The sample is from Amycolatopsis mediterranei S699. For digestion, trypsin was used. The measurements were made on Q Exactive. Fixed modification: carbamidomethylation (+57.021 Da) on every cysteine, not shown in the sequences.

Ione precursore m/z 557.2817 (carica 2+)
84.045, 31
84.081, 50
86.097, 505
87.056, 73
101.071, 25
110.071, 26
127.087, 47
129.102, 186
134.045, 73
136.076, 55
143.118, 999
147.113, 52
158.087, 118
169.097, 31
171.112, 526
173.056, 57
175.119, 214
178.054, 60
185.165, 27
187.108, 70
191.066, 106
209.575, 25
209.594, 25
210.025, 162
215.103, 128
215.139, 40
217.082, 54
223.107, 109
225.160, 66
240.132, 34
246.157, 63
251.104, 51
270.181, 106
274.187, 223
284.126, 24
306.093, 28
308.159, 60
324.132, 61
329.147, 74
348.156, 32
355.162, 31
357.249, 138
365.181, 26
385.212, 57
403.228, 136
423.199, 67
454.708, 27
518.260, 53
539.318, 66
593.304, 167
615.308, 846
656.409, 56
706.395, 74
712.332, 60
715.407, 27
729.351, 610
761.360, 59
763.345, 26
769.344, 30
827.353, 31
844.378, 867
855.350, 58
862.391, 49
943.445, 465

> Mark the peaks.
143.118: a2 | 844.378: y7 | 615.308: y5 | 729.351: y6 | 171.112: b2 | 86.097: imm L/I | 943.445: y8 | 274.187: y2 | 175.119: y1 | 403.228: y3 | 215.103: int VD | 270.181: b3 | 329.147: int VDN | 87.056: imm N | 187.108: int VD-CO | 308.159: y5²⁺ | 712.332: y6-NH3 | 385.212: b4 | 518.260: y4 | 827.353: y7-NH3 | 84.045: imm E-H2O | 365.181: y6²⁺

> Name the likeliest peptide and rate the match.
#1 GIVDNPDEVR: 99%

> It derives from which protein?
RNA-binding protein KhpA (khpA, A0A9R0NTS9), residues 14 to 23.

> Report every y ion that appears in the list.
y1, y2, y3, y4, y5, y6, y7 and y8.

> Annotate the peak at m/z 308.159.
m/z 308.159: y5²⁺, the last 5 residues (PDEVR), charge 2+.